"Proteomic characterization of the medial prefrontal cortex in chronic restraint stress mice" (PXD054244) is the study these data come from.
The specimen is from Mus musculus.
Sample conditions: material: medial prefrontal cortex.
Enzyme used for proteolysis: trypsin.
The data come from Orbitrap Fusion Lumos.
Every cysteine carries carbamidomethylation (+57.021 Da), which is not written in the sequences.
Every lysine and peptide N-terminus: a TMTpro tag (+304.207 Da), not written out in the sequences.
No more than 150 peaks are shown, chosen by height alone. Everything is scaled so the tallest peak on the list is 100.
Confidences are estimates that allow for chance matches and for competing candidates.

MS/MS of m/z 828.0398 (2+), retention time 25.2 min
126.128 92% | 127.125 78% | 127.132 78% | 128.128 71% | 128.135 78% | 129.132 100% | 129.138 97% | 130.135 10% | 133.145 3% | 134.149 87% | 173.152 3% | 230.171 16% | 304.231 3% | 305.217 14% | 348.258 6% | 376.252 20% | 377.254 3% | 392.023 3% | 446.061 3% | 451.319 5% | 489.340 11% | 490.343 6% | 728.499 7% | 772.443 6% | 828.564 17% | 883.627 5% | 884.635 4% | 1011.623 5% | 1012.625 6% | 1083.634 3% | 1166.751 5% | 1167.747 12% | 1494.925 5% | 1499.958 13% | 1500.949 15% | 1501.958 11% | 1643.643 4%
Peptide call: ALPADKK (0.95)
Modifications: only the fixed ones | Calculated mass: 1654.0599 Da | Mass error: +3.1 ppm | Intensity explained: 86% | Backbone bonds with an ion: 4 of 6 | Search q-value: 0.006 | Source protein: Protein piccolo (Pclo, Q9QYX7) | Precursor neutral mass: 1654.065 Da | Stretches of unproven order: P3-D5
Marked peaks: tag reporter 129.132, tag reporter 129.138, tag reporter 126.128, tag reporter 134.149, tag reporter 127.132, tag reporter 127.125, tag reporter 128.135, tag reporter 128.128, b(1)+ 376.252, intact tag 305.217, b(2)+ 489.340, tag reporter 130.135, b(5)+ 772.443, b(2)+ isotope 490.343, a(1)+ 348.258, y(1)+ 451.319, y(5)+ 1166.751, y(2)+ 883.627, y(2)+ isotope 884.635, b(1)+ isotope 377.254, tag reporter 133.145